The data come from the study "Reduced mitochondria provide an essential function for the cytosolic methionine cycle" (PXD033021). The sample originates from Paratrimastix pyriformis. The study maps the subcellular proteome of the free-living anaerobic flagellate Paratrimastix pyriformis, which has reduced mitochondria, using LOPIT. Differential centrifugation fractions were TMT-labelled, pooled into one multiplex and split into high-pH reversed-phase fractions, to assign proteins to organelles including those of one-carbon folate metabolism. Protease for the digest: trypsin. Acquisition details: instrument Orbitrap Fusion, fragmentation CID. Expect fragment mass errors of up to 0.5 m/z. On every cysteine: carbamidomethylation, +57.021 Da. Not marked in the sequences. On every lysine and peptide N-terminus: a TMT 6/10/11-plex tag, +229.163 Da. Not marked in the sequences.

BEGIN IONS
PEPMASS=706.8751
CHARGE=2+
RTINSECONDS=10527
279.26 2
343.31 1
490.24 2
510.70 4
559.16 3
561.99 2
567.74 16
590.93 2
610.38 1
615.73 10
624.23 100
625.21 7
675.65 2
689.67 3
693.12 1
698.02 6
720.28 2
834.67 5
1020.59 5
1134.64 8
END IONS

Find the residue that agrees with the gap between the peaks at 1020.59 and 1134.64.
The difference is 114.05, which corresponds to asparagine (N), residue mass 114.04.

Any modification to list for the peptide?
Negative.

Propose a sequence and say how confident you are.
IFTENWNLF
P(correct): 99%

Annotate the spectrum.
y2 at 279.26; b1 at 343.31; b2 at 490.24; parent-H2O++ at 698.02; b4 at 720.28; b5 at 834.67; b6 at 1020.59; b7 at 1134.64